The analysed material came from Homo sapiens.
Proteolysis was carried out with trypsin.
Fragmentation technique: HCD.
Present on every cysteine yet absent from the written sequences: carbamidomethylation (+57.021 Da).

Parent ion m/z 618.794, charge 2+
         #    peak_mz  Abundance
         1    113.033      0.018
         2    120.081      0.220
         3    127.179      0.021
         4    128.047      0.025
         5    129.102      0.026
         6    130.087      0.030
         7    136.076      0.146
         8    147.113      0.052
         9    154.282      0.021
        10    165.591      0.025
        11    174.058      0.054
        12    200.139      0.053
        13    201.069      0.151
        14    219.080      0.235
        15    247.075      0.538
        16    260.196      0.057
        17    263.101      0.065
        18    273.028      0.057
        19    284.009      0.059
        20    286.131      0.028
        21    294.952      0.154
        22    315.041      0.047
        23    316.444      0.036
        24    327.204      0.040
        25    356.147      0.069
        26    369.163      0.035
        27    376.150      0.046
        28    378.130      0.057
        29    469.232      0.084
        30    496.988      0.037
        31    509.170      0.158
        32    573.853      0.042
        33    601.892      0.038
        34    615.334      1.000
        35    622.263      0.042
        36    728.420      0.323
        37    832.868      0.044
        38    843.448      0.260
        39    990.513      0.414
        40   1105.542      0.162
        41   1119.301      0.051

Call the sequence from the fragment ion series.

Precursor (2+) at m/z 618.794: neutral mass 1235.573 Da.

y series, C-terminal end first, starting from the mass of water plus a proton (19.018):
y1 147.113: +128.095 = K
y2 260.196: +113.083 = L/I
y ion 615.334: +355.138 = a stretch that the mass alone does not identify
y ion 728.420: +113.086 = L/I
y ion 843.448: +115.028 = D
y ion 990.513: +147.065 = F
y ion 1105.542: +115.029 = a mass that would fit D
Subtracting the last y ion from MH+: 131.04 = M

b series, N-terminal residue first, counted from a proton (1.007):
b2 247.075: +246.068 = a gap consistent with D + M
b4 509.170: +262.095 = a gap consistent with D + F, or M + M

These steps get as far as M<115.029>FDL<355.138>LK, leaving the gaps open. Leu and Ile weigh the same, so both are written L.

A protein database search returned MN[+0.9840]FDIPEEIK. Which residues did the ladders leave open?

N[+0.9840] accounts for the 115.029 gap (calc. 115.027).
PEE accounts for the 355.138 gap (calc. 355.138).
Its calculated mass is 1235.574 Da, and the precursor gives 1235.573.

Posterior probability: 0.99
Marked peaks: 147.113 [y1+], 260.196 [y2+], 615.334 [y5+], 728.420 [y6+], 843.448 [y7+], 990.513 [y8+], 1105.542 [y9+], 247.075 [b2+], 509.170 [b4+], 129.102 [y1-H2O+], 130.087 [y1-NH3+], 219.080 [a2+], 263.101 [internal-N[+0.9840]F], 356.147 [internal-PEE], 378.130 [internal-N[+0.9840]FD], 469.232 [internal-IPEE], 120.081 [immonium F]